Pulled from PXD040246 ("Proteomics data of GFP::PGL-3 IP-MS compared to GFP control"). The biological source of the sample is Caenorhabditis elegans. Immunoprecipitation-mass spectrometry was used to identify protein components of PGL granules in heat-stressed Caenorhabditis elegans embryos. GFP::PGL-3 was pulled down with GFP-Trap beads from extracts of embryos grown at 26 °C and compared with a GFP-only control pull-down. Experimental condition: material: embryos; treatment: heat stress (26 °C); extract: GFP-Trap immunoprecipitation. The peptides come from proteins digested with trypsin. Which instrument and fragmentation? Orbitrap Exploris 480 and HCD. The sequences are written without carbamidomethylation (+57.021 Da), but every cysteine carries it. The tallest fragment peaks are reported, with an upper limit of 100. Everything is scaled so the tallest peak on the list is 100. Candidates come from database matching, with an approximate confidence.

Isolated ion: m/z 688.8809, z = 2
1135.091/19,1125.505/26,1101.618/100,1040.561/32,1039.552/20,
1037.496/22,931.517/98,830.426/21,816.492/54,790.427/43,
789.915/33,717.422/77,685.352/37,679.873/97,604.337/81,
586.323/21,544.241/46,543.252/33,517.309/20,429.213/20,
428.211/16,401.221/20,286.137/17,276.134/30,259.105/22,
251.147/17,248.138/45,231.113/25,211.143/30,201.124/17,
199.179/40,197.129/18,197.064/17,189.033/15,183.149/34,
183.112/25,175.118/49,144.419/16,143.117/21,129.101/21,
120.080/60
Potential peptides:
#1 QFGLDVISLQTR [99%]
Molecular formula: C61H101N17O19
Calculated monoisotopic mass: 1375.7460 Da
Matched intensity: 63%
Backbone bonds with an ion: 7 of 11
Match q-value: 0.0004
From protein: Protein SPT2 homolog (CELE_T05A12.3, Q9GYK8)
Location: 136-147
Protein's organism: Caenorhabditis elegans
Stretches of unproven order: Q1-F2, G3-L4, L9-T11
Fragment assignments:
| m/z | ion |
|---|---|
| 1101.618 | y(10) |
| 931.517 | y(8) |
| 679.873 | p-H2O 2+ |
| 604.337 | y(5) |
| 717.422 | y(6) |
| 120.080 | imm. F |
| 816.492 | y(7) |
| 175.118 | y(1) |
| 544.241 | b(5)-NH3 |
| 248.138 | a(2) |
| 543.252 | b(5)-H2O |
| 276.134 | b(2) |
| 183.112 | IS-H2O internal |
| 259.105 | b(2)-NH3 |
| 586.323 | y(5)-H2O |
| 517.309 | y(4) |
| 429.213 | b(4)-NH3 |
| 286.137 | GLD internal |
| 201.124 | IS internal |